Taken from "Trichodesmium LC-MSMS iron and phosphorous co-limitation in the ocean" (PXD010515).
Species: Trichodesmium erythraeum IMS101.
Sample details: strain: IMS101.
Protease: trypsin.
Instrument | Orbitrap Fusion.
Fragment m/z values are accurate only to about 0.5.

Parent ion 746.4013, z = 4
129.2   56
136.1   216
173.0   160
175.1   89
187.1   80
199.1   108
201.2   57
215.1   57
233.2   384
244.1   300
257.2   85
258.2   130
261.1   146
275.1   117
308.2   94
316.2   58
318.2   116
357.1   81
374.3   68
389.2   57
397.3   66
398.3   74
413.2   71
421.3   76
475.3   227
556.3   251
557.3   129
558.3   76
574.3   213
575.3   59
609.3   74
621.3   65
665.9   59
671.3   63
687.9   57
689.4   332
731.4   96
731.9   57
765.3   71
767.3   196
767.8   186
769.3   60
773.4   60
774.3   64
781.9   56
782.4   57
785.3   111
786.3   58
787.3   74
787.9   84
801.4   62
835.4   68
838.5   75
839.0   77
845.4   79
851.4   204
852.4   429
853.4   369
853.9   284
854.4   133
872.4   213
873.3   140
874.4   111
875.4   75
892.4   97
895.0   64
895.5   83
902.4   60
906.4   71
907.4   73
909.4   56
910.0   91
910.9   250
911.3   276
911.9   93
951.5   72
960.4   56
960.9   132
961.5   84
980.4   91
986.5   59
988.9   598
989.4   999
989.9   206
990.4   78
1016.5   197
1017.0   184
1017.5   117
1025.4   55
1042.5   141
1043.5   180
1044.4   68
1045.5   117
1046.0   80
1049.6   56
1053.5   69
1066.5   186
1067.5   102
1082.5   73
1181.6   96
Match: DGALLEGIHFKPPLISEVDVYDVTVQK (99%)
PTMs: none
Chemical formula: C137H216N32O42
Monoisotopic mass: 2981.5750 Da
Share of listed intensity explained: 28%
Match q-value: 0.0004
Source protein: SPFH domain, Band 7 family protein (Tery_1873, Q114E5)
Residues: 47-73
Protein's organism: Trichodesmium erythraeum
Observed mass: 2981.576 Da
Residues the ladder does not order: D1-G2, L5-H9, P12-I15, S16-E17, Q26-K27
Fragment assignments: 136.1 (imm. Y), 173.0 (b2), 244.1 (b3), 257.2 (y2-H2O), 258.2 (y2-NH3), 275.1 (y2), 357.1 (b4), 374.3 (y3), 475.3 (y4), 556.3 (y5-H2O), 574.3 (y5), 575.3 (y5 13C), 689.4 (y6), 801.4 (b15++), 835.4 (y7-NH3), 852.4 (y7), 906.4 (b9), 910.0 (b17++), 951.5 (y8), 1016.5 (b19++), 1053.5 (b10), 1066.5 (y9), 1067.5 (y9 13C), 1181.6 (b11)